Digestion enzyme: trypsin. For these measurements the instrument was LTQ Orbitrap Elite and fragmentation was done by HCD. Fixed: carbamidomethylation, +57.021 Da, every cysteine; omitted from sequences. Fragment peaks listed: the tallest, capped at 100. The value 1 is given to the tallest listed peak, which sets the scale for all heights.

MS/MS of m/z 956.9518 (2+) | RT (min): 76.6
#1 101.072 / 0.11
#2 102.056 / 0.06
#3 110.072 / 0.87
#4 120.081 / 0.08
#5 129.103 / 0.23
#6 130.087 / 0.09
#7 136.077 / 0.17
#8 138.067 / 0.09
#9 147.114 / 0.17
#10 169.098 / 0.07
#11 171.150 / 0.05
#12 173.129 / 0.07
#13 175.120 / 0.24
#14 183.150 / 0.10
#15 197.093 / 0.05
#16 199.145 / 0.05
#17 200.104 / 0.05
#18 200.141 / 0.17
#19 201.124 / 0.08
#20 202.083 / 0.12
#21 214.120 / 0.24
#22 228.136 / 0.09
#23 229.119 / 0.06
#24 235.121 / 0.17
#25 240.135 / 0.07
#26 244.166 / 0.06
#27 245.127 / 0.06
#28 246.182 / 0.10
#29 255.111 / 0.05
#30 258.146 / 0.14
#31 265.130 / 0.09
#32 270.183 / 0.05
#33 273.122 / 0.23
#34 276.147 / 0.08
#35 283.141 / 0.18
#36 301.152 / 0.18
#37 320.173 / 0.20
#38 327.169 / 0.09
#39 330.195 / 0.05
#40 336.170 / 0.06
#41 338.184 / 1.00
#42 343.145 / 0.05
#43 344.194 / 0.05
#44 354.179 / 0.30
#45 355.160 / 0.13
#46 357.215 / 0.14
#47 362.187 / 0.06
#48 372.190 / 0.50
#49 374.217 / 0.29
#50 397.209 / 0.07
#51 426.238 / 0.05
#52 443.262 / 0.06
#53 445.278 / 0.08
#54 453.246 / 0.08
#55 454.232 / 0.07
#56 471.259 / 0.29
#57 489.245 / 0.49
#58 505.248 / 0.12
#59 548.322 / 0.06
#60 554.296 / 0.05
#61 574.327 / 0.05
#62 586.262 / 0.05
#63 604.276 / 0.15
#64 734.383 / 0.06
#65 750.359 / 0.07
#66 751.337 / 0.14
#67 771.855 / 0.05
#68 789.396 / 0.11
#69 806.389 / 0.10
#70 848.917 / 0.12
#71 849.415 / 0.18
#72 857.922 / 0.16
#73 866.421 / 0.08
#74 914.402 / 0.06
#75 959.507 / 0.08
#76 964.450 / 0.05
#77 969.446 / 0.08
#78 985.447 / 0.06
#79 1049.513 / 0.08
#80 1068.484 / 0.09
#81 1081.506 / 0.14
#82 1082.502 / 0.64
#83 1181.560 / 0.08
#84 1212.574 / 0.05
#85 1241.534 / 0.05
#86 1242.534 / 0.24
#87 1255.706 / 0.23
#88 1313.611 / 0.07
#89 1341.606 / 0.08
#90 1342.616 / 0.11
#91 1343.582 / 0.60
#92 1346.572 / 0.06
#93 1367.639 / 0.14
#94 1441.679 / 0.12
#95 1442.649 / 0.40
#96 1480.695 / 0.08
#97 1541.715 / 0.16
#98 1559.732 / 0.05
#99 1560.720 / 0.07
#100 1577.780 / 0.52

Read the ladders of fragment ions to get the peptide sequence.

From precursor m/z 956.9518 and charge 2+, the neutral mass comes to 1911.889 Da.

The y series goes from the C-terminus, and its starting value is water plus a proton (19.018):
y1 175.120: +156.102 = R
y3 374.217: +199.097 = a gap that may be A + Q (this step gives no order)
y4 489.245: +115.028 = D
y5 604.276: +115.031 = tentatively D
y6 751.337: +147.061 = F
y7 914.402: +163.065 = Y
y8 985.447: +71.045 = A
y9 1082.502: +97.055 = P
y10 1242.534: +160.032 = C(+57.02)
y11 1343.582: +101.048 = T
y12 1442.649: +99.067 = V
y13 1541.715: +99.066 = V
Delta mass, final y ion to intact peptide (MH+): 371.18 = unidentified residues

For the b series, read from the N-terminus and start from a proton (1.007):
b2 214.120: +213.113 = a gap that may be G + R, or N + V (this step gives no order)
b3 301.152: +87.032 = S
b4 372.190: +71.038 = A
b5 471.259: +99.069 = V

From these steps alone: {213.113}SAVVTCPAYF{115.031}D{199.097}R.

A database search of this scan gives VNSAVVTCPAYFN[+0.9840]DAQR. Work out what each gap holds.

VN accounts for the 213.113 gap (calc. 213.111).
N[+0.9840] accounts for the 115.031 gap (calc. 115.027).
AQ accounts for the 199.097 gap (calc. 199.096).
Peptide mass: 1911.879 Da (calculated).

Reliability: 99%
Peak assignments: {"101.072": "immonium Q", "120.081": "immonium F", "136.077": "immonium Y", "175.120": "y1", "197.093": "b2-NH3", "214.120": "b2", "240.135": "int(SAV-H2O)", "255.111": "int(NSA-H2O)", "258.146": "int(SAV)", "270.183": "int(AVV)", "273.122": "int(NSA)", "283.141": "b3-H2O", "301.152": "b3", "344.194": "a4", "354.179": "b4-H2O", "355.160": "b4-NH3", "357.215": "int(SAVV)", "372.190": "b4", "374.217": "y3", "443.262": "a5", "453.246": "b5-H2O", "454.232": "b5-NH3", "471.259": "b5", "489.245": "y4", "586.262": "y5-H2O", "604.276": "y5", "751.337": "y6", "914.402": "y7", "985.447": "y8", "1082.502": "y9", "1242.534": "y10", "1343.582": "y11", "1442.649": "y12", "1541.715": "y13"}